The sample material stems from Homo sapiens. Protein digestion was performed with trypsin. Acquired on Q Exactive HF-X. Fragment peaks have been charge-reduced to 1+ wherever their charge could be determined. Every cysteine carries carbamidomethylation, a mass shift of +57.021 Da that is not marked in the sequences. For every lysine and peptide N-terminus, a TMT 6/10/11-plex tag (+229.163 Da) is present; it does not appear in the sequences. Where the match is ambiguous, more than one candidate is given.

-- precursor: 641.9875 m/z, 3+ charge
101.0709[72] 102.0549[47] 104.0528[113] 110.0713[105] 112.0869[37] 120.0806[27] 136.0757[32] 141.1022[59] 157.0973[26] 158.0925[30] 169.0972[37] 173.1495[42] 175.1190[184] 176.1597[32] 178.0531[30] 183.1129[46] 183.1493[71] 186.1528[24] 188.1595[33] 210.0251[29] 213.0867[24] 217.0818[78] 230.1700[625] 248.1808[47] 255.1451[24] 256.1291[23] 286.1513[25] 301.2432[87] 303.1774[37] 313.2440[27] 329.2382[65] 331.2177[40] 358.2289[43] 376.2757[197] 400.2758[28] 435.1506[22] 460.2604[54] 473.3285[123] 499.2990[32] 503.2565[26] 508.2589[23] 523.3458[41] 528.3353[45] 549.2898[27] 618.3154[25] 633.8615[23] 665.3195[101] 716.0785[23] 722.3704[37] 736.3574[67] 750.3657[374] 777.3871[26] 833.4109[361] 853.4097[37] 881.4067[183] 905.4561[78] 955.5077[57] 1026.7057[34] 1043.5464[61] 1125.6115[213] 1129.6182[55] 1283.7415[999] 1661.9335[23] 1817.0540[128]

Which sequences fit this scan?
{"MTSSNMPLPASSSTQR": "98%"}

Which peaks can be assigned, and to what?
[(175.12, "y1"), (303.18, "y2"), (665.32, "y6"), (736.36, "y7"), (833.41, "y8"), (1043.55, "y10"), (549.29, "b3"), (750.37, "b5"), (881.41, "b6"), (158.09, "y1-NH3"), (286.15, "y2-NH3"), (618.32, "b4-H2O"), (722.37, "a5"), (853.41, "a6"), (256.13, "internal PAS"), (101.07, "immonium Q"), (104.05, "immonium M"), (112.09, "immonium R-NH3"), (230.17, "whole tag")]

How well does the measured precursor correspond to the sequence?
A theoretical m/z of 641.9870 puts the error at +0.7 ppm.

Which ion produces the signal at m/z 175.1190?
The ion observed at m/z 175.1190 is y1. It represents the last residue (R), charge 1+.

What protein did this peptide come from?
Transmembrane protease serine 11F (TMPRSS11F, Q6ZWK6), residues 190 to 205.